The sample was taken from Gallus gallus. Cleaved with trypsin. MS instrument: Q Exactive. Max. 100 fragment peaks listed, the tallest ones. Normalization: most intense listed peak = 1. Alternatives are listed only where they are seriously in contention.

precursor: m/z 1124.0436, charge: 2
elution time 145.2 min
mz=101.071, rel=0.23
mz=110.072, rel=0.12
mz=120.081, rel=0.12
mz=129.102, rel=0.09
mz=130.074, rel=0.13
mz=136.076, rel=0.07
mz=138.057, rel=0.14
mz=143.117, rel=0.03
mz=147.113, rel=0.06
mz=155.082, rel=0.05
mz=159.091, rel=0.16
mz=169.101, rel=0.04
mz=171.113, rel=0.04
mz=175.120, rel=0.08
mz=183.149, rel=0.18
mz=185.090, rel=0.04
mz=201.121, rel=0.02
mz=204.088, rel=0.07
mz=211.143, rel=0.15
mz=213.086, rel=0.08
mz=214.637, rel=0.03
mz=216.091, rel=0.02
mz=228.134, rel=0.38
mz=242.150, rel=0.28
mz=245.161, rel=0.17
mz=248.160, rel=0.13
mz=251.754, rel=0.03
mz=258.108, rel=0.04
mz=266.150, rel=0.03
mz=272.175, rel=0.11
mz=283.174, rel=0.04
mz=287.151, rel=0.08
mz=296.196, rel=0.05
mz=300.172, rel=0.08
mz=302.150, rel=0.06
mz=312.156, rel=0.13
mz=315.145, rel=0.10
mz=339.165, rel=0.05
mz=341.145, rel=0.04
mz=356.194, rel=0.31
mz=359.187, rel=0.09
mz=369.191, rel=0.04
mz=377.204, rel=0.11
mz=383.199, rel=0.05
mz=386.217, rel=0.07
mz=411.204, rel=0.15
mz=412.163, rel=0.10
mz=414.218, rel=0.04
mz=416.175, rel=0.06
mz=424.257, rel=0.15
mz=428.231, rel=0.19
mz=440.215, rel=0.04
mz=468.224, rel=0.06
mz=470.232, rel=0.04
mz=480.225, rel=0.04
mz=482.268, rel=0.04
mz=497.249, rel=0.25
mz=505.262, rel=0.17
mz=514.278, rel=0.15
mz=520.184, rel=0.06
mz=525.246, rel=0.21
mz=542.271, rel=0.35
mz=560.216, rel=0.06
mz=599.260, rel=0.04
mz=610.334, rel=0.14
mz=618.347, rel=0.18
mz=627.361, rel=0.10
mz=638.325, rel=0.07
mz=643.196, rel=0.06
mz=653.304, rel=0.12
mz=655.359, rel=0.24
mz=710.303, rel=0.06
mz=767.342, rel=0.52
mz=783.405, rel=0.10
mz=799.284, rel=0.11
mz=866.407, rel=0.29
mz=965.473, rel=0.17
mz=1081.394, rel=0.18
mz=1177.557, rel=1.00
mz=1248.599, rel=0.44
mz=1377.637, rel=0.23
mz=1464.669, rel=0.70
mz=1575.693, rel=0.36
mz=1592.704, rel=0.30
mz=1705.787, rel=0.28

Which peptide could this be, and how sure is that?
1. GGLQWLQSEAPDVVC[Methylthio]LQETK | 99%

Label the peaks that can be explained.
147.11  y1
248.16  y2
377.20  y3
505.26  y4
618.35  y5
767.34  y6
866.41  y7
965.47  y8
1177.56  y10
1248.60  y11
1377.64  y12
1464.67  y13
1592.70  y14
1705.79  y15
228.13  b3
356.19  b4
542.27  b5
655.36  b6
783.41  b7
129.10  y1-H2O
359.19  y3-H2O
1575.69  y14-NH3
339.17  b4-NH3
525.25  b5-NH3
638.33  b6-NH3
514.28  a5
627.36  a6
143.12  int GL-CO
171.11  int GL
185.09  int PD-CO
213.09  int PD
242.15  int LQ
258.11  int QE
272.18  int WL-CO
287.15  int QW-CO
300.17  int WL
312.16  int PDV
315.15  int QW
416.18  int QSEA
428.23  int LQW
560.22  int PDVVC[Methylthio]
101.07  imm. Q
159.09  imm. W

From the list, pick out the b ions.
b3, b4, b5, b6 and b7.

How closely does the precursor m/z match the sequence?
The calculated m/z is 1124.0428, so the error is +0.7 ppm.